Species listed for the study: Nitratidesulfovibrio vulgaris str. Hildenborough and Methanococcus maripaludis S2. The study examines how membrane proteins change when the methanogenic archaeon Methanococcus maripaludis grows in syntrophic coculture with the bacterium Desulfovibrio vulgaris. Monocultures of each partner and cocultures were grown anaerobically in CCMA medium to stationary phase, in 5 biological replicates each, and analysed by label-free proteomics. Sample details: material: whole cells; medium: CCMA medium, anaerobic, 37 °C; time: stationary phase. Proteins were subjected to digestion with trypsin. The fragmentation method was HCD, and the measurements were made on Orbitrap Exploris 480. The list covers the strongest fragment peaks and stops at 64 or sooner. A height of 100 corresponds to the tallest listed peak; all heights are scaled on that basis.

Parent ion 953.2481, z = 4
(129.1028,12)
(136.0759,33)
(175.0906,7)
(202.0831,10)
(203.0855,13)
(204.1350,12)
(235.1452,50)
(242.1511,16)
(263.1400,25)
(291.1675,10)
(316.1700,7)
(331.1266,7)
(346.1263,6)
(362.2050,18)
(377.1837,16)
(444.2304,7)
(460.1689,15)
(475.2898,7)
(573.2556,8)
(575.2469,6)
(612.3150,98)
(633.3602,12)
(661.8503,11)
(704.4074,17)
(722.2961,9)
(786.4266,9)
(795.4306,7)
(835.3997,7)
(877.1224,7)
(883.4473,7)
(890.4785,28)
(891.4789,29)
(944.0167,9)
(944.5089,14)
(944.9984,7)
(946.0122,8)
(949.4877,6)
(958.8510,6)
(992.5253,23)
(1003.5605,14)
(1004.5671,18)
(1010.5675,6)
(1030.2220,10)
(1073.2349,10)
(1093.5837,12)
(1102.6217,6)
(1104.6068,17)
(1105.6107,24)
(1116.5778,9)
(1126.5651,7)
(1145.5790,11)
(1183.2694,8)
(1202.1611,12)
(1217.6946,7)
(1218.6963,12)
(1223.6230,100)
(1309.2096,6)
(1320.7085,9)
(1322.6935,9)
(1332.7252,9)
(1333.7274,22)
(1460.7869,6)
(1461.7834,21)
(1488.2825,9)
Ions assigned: 129.10 -> y1-H2O, 136.08 -> imm(Y), 202.08 -> internal-NS, 204.14 -> y2, 235.15 -> a2, 263.14 -> b2, 331.13 -> internal-NSE, 346.13 -> internal-SEE, 377.18 -> b3, 460.17 -> internal-NSEE, 575.25 -> b5-H2O, 612.32 -> y12++, 661.85 -> y13++, 722.30 -> b6, 946.01 -> y19++, 958.85 -> y28+++, 992.53 -> y29+++, 1030.22 -> y30+++, 1073.23 -> y31+++, 1126.57 -> y11, 1183.27 -> y34+++, 1202.16 -> y24++, 1223.62 -> y12, 1322.69 -> y13, 1488.28 -> y29++
Best match: YVNSEEITEENVAEALKGLDGILVPGGFGYRGVEGK (0.90)
Mods: none | Molecular formula: C169H265N43O57 | Intensity explained: 53% | Bond coverage: 12 of 35 | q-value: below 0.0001 | Protein: CTP synthase (pyrG, Q72BL2) | Species: Nitratidesulfovibrio vulgaris | Neutral mass: 3808.963 Da | Order not shown by the fragments: Y1-V2, S4-E5, E9-V12, A13-K17, G18-L23, G26-E34, G35-K36
Likely also present: AMLQQDLTLWASAIASGK/2 at m/z 952.51, with 203.09 -> b2, 291.17 -> y3, 316.17 -> b3, 362.21 -> y4, 444.23 -> b4, 475.29 -> y5, 633.36 -> y7, 890.48 -> y9, 1003.56 -> y10, 1104.61 -> y11, 1217.69 -> y12, 1332.73 -> y13, 1460.79 -> y14